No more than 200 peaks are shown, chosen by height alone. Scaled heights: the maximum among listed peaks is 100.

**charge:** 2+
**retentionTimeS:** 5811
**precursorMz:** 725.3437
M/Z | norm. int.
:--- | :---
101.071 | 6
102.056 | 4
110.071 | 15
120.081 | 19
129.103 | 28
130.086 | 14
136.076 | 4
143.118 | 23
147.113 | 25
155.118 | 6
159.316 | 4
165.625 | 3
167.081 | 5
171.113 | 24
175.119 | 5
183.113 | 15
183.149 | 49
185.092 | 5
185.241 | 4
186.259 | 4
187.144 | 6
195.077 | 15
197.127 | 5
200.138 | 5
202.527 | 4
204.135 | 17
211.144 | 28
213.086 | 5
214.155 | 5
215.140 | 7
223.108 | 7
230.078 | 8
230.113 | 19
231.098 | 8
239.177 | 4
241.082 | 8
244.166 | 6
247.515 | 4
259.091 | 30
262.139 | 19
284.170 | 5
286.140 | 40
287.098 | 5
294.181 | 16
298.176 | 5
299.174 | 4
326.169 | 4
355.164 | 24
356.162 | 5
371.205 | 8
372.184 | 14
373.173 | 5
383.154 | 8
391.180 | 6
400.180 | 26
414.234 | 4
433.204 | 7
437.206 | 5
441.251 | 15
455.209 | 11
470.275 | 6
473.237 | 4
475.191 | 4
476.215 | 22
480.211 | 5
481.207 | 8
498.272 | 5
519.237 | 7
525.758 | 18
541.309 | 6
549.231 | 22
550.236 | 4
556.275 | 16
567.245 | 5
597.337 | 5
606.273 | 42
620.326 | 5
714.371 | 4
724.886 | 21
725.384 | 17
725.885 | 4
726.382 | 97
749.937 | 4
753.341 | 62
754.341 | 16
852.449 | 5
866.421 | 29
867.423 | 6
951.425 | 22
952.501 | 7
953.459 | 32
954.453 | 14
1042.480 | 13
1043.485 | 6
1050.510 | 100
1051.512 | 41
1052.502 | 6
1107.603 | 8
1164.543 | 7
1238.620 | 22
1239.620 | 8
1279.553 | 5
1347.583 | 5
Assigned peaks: 147.113 y1 +K | 262.139 y2 +D | 391.180 y3 +E | 519.237 y4 +Q | 606.273 y5 +S | 753.341 y6 +F | 866.421 y7 +L | 953.459 y8 +S | 1050.510 y9 +P | 525.758 y9(2+) | 1164.543 y10 +N | 171.113 b2 +LG | 286.140 b3 +D | 400.180 b4 +N | 129.103 y1-H2O | 130.086 y1-NH3 | 373.173 y3-H2O | 383.154 b4-NH3 | 480.211 b5-NH3 | 567.245 b6-NH3 | 1042.480 b10-NH3 | 143.118 a2 | 372.184 a4 | 167.081 internal PS-H2O | 185.092 internal PS | 230.078 internal DN | 287.098 internal GDN | 298.176 internal PSL | 101.071 Q immonium | 102.056 E immonium | 120.081 F immonium | 754.341 y6 M+1 | 867.423 y7 M+1 | 1043.485 b10-NH3 M+1 | 1051.512 y9 M+1
Peptide call: LGDNPSLFSQEDK
Probability correct: 99%
Elemental formula: C62H96N16O24 | Matched intensity: 47% | Backbone bonds with an ion: 11 of 12

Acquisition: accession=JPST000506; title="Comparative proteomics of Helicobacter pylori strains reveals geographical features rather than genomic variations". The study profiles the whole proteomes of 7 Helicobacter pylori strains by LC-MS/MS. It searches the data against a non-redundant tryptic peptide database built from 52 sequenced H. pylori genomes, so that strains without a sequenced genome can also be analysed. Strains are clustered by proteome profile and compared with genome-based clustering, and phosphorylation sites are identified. The sample: organism: Helicobacter pylori. Cleavage enzyme: trypsin.